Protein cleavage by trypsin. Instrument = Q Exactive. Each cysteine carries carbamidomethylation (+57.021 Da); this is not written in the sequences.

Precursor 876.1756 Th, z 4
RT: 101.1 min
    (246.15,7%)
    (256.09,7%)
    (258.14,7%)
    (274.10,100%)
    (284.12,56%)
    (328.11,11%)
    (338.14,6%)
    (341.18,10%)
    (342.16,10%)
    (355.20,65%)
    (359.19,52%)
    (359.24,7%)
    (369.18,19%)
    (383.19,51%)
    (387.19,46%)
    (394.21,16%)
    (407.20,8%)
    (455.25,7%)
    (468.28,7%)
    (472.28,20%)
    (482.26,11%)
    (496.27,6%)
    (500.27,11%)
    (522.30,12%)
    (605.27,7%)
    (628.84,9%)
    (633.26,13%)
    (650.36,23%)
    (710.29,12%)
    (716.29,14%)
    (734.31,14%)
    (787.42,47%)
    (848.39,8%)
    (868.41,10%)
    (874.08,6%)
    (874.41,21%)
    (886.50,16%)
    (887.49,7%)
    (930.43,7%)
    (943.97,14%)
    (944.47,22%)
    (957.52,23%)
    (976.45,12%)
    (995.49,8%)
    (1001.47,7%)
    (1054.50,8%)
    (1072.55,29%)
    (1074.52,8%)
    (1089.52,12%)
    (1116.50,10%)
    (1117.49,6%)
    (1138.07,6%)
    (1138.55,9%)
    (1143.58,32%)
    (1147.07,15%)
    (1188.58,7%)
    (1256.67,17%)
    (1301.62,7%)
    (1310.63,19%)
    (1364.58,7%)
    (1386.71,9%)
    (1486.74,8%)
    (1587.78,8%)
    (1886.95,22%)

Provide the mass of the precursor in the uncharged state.
It is 3500.673 Da, since (m/z − 1.00728) × 4 gives that value.

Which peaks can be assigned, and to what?
b3 = 274.10, internal PEG = 284.12, a4 = 359.19, internal PEGV = 383.19, y6 = 787.42, b4 = 387.19, y10 = 1143.58, y9 = 1072.55, y5 = 650.36, y8 = 957.52, y17++ isotope = 944.47, y17 = 1886.95, a5 = 472.28, b4-H2O = 369.18, y24++ = 1310.63, y11 = 1256.67, y6++ = 394.21, y21++ = 1147.07, y17++ = 943.97, internal PDDPAH = 633.26, y4 = 522.30, internal PDD = 328.11, b5 = 500.27, b5-H2O = 482.26, y11++ = 628.84, y21-NH3++ = 1138.55, y19-NH3++ = 1054.50, internal PAHT = 407.20, b3-H2O = 256.09, y24-H2O++ = 1301.62, y28+++ = 1001.47, y3 = 359.24, y2 = 246.15, y21-H2O++ = 1138.07, y24+++ = 874.08

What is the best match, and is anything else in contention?
1) SEGLLPEGVPDDPAHTPAMTTELADAVHQYLAR [0.99]

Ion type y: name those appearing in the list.
y2, y3, y4, y5, y6, y8, y9, y10, y11, y17, y21, y24 and y28.

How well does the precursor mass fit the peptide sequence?
The error is -4.3 ppm relative to the theoretical m/z of 876.1793.

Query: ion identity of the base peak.
It is b3 at m/z 274.10: the first 3 residues (SEG), charge 1+.